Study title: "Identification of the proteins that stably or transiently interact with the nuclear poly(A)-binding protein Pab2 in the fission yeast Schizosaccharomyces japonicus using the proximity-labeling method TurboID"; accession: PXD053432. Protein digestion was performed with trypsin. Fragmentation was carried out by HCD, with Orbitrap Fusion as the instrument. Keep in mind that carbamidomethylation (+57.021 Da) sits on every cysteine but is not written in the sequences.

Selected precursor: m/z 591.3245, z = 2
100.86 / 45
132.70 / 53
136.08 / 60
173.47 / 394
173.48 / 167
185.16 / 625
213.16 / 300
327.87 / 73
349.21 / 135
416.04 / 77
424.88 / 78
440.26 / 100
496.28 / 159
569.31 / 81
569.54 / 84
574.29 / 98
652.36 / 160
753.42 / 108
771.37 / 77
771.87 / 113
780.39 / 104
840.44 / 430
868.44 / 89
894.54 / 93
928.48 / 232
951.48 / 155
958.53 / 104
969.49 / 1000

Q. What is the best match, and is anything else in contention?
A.
  VIESTGVFTTK	firm, 99%

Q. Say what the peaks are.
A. 969.49: y9; 185.16: a2; 840.44: y8; 213.16: b2; 652.36: y6; 496.28: y4; 951.48: y9-H2O; 349.21: y3; 753.42: y7

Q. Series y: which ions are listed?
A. y3, y4, y6, y7, y8 and y9.

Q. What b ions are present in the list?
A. b2.

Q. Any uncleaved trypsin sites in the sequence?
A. Missed sites: 0.